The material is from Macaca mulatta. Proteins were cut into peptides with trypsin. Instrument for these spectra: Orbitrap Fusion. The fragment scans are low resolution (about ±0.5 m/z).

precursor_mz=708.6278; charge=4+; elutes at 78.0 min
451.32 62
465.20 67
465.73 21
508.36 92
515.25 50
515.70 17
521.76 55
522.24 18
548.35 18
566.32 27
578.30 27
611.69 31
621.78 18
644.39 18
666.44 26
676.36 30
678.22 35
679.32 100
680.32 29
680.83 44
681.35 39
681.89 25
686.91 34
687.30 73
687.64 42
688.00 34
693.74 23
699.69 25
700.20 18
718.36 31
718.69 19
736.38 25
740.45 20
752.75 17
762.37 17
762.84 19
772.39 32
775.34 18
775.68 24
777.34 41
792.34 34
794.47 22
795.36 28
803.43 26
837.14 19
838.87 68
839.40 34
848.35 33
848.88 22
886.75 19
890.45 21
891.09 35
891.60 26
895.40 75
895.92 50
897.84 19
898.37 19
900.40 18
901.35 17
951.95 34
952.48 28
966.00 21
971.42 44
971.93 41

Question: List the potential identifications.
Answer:
1. [TMTpro]-C[Carbamidomethyl]VDLHIISNDVC[Carbamidomethyl]AQVHSQK[TMTpro] 99%

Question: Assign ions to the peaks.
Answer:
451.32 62 y1
465.20 67 b1
465.73 21 n/a
508.36 92 n/a
515.25 50 n/a
515.70 17 n/a
521.76 55 b6^2
522.24 18 n/a
548.35 18 n/a
566.32 27 n/a
578.30 27 b7^2
611.69 31 n/a
621.78 18 b8^2
644.39 18 n/a
666.44 26 y3
676.36 30 n/a
678.22 35 n/a
679.32 100 b3
680.32 29 b3+i
680.83 44 y9^2 or y15^3
681.35 39 n/a
681.89 25 n/a
686.91 34 n/a
687.30 73 n/a
687.64 42 n/a
688.00 34 n/a
693.74 23 n/a
699.69 25 n/a
700.20 18 n/a
718.36 31 n/a
718.69 19 n/a
736.38 25 b10^2
740.45 20 n/a
752.75 17 n/a
762.37 17 n/a
762.84 19 n/a
772.39 32 n/a
775.34 18 n/a
775.68 24 n/a
777.34 41 n/a
792.34 34 b4
794.47 22 n/a
795.36 28 y11^2
803.43 26 y4
837.14 19 n/a
838.87 68 y12^2
839.40 34 n/a
848.35 33 n/a
848.88 22 n/a
886.75 19 n/a
890.45 21 n/a
891.09 35 n/a
891.60 26 n/a
895.40 75 y13^2
895.92 50 n/a
897.84 19 n/a
898.37 19 n/a
900.40 18 n/a
901.35 17 n/a
951.95 34 y14^2
952.48 28 n/a
966.00 21 n/a
971.42 44 n/a
971.93 41 n/a

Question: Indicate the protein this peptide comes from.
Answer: Prostate-specific antigen (KLK3, P33619), residues 173 to 191; it is shared, with other genes numbering 2.

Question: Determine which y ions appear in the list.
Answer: y1, y3, y4, y11, y12, y13 and y14.